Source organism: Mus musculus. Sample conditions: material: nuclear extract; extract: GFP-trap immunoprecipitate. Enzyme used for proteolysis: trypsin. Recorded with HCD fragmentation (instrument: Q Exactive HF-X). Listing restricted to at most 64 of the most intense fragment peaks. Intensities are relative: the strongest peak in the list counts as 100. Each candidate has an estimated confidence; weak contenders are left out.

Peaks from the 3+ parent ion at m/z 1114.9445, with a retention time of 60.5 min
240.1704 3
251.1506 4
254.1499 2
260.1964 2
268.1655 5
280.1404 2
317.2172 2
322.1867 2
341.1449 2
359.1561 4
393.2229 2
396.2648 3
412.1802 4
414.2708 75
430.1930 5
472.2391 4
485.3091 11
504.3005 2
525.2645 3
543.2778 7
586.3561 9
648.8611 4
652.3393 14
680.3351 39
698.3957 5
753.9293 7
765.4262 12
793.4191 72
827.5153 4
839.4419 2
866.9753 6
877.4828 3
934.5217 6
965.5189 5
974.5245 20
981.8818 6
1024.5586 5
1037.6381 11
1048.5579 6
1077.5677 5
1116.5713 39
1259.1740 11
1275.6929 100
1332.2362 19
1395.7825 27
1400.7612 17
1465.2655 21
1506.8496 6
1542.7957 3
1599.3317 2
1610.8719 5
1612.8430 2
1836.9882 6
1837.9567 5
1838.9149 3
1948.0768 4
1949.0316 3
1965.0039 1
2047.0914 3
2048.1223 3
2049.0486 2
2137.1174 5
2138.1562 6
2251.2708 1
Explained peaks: 260.1964 y2 +IK, 317.2172 y3 +G, 414.2708 y4 +P, 485.3091 y5 +A, 586.3561 y6 +T, 1037.6381 y10, 1395.7825 y14, 698.3957 y14++, 1610.8719 y16 +SQ, 2047.0914 y20, 1275.6929 y24++, 1332.2362 y25++ +L, 1400.7612 y26++ +H, 1024.5586 y29+++ +EAA, 472.2391 b5, 543.2778 b6 +A, 680.3351 b7 +H, 793.4191 b8 +L, 648.8611 b12++, 1506.8496 b14 +PL, 753.9293 b14++, 866.9753 b16++ +PE, 974.5245 b18++ +SQ, 1465.2655 b28++, 254.1499 b3-H2O, 525.2645 b6-H2O, 965.5189 b18-H2O++, 652.3393 a7, 765.4262 a8, 251.1506 int(HL), 268.1655 int(PGI), 280.1404 int(AAH), 322.1867 int(AHL), 359.1561 int(SAEA), 393.2229 int(AAHL), 504.3005 int(PHLR)
Leading candidate: LSAEAAHLPHLRPLPESQPSSSPLLQTAPGIK - good, 90%
Modifications: none; Elemental formula: C149H244N42O45; Calculated monoisotopic mass: 3341.8096 Da; Share of listed intensity explained: 79%; Bond coverage: 15 of 31; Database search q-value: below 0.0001; Protein's organism: Mus musculus; Observed mass: 3341.812 Da